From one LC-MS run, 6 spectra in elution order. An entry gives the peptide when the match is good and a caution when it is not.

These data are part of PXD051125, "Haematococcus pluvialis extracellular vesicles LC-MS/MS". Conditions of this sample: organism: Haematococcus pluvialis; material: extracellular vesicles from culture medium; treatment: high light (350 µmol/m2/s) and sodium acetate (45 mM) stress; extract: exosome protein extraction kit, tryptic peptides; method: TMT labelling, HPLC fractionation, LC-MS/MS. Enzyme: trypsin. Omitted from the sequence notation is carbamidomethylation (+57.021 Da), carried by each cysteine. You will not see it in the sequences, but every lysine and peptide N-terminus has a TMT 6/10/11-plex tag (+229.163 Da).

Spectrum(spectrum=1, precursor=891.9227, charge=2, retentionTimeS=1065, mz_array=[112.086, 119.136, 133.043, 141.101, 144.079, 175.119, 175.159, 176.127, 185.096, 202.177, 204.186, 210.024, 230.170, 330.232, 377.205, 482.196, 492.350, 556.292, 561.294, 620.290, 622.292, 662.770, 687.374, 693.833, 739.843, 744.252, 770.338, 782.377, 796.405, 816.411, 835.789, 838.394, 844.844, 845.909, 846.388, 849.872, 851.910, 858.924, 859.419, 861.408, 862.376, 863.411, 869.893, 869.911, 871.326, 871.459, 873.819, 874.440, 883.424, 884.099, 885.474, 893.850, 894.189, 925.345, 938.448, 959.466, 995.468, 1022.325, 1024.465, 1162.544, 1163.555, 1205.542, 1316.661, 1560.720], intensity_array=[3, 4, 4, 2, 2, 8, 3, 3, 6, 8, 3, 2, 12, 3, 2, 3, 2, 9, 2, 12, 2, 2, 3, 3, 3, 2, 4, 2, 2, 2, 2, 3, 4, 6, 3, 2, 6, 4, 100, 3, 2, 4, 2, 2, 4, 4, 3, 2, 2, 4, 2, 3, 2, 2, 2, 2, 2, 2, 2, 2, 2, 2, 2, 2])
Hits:
1. M[Oxidation]NEPEVCVSTTNR as its M+1 isotope (confidence 50%)
2. something else (confidence 50%)
Observed mass: 1781.831 Da (M+1 peak)
Peak identities: 859.419 -> p-64(2+), 620.290 -> b3, 230.170 -> intact tag, 556.292 -> b3-64, 175.119 -> y1, 133.043 -> imm. C(cam), 112.086 -> imm. R-17, 846.388 -> b5, 377.205 -> b1, 1163.555 -> y10 M+1, 1162.544 -> y10

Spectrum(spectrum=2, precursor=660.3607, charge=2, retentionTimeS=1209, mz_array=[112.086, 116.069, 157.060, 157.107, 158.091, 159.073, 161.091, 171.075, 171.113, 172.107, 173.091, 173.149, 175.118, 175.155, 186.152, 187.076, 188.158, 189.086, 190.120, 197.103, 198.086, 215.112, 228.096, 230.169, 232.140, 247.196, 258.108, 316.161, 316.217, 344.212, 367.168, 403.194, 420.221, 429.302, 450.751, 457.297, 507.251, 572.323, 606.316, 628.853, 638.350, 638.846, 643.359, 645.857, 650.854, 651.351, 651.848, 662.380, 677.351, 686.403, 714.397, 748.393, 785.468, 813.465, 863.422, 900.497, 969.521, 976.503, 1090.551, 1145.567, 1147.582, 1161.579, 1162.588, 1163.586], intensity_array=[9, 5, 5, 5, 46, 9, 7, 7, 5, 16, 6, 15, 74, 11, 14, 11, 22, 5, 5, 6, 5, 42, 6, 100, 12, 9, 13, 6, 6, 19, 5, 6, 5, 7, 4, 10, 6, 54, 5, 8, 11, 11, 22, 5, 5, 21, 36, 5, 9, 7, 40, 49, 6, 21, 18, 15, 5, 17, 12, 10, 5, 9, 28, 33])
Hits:
1. NLDAAVSSTGR (confidence 99%)
PTMs: only the fixed ones | Mass error: +1.9 ppm | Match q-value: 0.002 | Observed mass: 1318.707 Da | Termini: one end was not made by the enzyme
Peak identities: 230.169 -> intact tag, 175.118 -> y1, 572.323 -> b3, 748.393 -> y8, 158.091 -> y1-17, 215.112 -> y2-17, 714.397 -> b5, 651.848 -> p-17(2+), 643.359 -> b4, 651.351 -> p-18(2+), 813.465 -> b6, 344.212 -> b1, 863.422 -> y9, 976.503 -> y10, 900.497 -> b7, 258.108 -> internal DAA, 232.140 -> y2, 457.297 -> b2, 677.351 -> y7, 112.086 -> imm. R-17, 686.403 -> a5, 429.302 -> a2, 171.075 -> internal ST-18, 161.091 -> internal ST-28, 316.217 -> a1, 403.194 -> y4-17, 316.161 -> y3-17, 507.251 -> y5, 785.468 -> a6, 969.521 -> b8-18, 157.107 -> y1-18, 420.221 -> y4, 189.086 -> internal ST, 606.316 -> y6, 171.113 -> internal AV

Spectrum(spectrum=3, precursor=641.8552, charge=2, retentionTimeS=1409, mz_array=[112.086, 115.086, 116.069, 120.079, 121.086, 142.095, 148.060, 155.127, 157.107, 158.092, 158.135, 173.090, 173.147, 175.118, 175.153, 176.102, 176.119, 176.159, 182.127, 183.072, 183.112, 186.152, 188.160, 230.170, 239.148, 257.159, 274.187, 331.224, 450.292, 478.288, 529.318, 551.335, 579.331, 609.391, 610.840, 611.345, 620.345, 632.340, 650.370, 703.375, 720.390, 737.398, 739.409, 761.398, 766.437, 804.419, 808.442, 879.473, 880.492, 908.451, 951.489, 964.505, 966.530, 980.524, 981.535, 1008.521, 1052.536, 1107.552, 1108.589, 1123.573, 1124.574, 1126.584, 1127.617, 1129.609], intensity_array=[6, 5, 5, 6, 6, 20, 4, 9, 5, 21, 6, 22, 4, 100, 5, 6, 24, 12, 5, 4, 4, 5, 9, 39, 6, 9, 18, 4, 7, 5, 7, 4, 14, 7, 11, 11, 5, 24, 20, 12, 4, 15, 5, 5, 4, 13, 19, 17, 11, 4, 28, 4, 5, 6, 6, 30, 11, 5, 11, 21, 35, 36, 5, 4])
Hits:
1. TFTASAAEVR as its M+1 isotope (confidence 99%)
PTMs: only the fixed ones | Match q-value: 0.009 | Observed mass: 1281.696 Da (M+1 peak)
Peak identities: 175.118 -> y1, 230.170 -> intact tag, 1008.521 -> b8, 951.489 -> y9, 632.340 -> y6, 173.090 -> internal TA, 158.092 -> y1-17, 650.370 -> b4, 808.442 -> b6, 274.187 -> y2, 879.473 -> b7, 737.398 -> b5, 579.331 -> b3, 804.419 -> y8, 703.375 -> y7, 257.159 -> y2-17, 450.292 -> a2, 981.535 -> a8 M+1, 120.079 -> imm. F, 980.524 -> a8, 112.086 -> imm. R-17, 478.288 -> b2, 157.107 -> y1-18, 331.224 -> b1, 551.335 -> a3

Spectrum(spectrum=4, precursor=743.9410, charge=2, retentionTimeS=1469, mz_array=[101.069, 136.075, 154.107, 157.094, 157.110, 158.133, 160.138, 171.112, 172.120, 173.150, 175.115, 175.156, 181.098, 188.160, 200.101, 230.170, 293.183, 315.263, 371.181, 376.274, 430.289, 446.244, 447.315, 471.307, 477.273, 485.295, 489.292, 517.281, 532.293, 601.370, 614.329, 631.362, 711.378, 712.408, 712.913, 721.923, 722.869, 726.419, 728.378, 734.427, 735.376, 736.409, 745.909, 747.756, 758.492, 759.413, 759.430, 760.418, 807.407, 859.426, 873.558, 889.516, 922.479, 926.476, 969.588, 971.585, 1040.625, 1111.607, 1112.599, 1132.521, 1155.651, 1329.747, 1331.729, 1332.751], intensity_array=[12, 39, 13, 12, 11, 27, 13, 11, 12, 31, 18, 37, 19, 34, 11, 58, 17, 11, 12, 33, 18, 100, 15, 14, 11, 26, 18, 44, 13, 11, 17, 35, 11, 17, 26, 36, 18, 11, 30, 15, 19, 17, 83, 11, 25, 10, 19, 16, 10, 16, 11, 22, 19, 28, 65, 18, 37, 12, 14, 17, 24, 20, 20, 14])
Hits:
1. TDAPGGPTLAK as its M+1 isotope (confidence 99%)
PTMs: only the fixed ones | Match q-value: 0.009 | Observed mass: 1485.867 Da (M+1 peak)
Peak identities: 446.244 -> b2, 969.588 -> y8, 230.170 -> intact tag, 517.281 -> b3, 1040.625 -> y9, 376.274 -> y1, 728.378 -> b6, 926.476 -> b8, 485.295 -> y8(2+), 758.492 -> y5, 1155.651 -> y10, 489.292 -> a3, 430.289 -> y2-17, 614.329 -> b4, 447.315 -> y2, 734.427 -> p-18(2+), 807.407 -> b7-18

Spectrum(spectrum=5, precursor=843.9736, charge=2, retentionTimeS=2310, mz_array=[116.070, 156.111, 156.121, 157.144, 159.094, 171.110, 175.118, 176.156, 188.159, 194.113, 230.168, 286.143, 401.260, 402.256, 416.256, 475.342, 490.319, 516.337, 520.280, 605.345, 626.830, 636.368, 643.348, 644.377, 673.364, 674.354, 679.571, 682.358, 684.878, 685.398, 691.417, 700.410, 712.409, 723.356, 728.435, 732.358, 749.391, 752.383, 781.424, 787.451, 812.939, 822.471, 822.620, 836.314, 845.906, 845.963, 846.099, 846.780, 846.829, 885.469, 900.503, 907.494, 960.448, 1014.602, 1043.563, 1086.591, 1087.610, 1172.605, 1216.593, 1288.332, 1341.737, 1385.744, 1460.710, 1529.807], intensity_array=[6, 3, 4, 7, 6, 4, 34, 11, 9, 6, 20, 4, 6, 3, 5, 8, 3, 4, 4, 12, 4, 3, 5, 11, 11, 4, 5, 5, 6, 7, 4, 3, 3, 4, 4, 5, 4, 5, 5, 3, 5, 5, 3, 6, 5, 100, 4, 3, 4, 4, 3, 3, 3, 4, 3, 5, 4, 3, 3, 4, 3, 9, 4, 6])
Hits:
1. ATIEQQLQEAGLR as its M+1 isotope (confidence 99%)
PTMs: only the fixed ones | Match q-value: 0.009 | Observed mass: 1685.933 Da (M+1 peak)
Peak identities: 175.118 -> y1, 673.364 -> y6, 644.377 -> b4, 1385.744 -> y12, 416.256 -> y4, 402.256 -> b2, 900.503 -> b6, 1341.737 -> b10

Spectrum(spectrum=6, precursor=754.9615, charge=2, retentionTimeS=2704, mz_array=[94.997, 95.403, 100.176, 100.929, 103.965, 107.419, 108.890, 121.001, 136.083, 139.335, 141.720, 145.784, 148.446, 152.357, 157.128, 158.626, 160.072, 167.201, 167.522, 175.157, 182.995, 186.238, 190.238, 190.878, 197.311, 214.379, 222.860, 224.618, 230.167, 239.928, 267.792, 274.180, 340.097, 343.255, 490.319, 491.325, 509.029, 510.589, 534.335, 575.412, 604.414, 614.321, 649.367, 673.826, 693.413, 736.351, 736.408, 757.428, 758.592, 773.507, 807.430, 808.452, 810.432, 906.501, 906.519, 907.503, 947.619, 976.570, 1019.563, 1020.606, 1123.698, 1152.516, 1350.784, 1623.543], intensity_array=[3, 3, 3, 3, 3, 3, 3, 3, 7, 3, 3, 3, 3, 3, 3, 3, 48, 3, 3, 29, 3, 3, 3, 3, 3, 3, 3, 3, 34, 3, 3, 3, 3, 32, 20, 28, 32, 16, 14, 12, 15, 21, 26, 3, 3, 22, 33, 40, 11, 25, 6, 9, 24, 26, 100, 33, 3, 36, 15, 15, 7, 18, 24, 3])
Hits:
1. LFLVASDSAK (confidence 99%)
PTMs: only the fixed ones | Mass error: +4.6 ppm | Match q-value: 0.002 | Observed mass: 1507.908 Da | Termini: one end was not made by the enzyme
Peak identities: 230.167 -> intact tag, 736.408 -> y5, 343.255 -> b1, 649.367 -> y4, 906.501 -> y7, 773.507 -> b5, 490.319 -> b2, 534.335 -> y3, 575.412 -> a3, 807.430 -> y6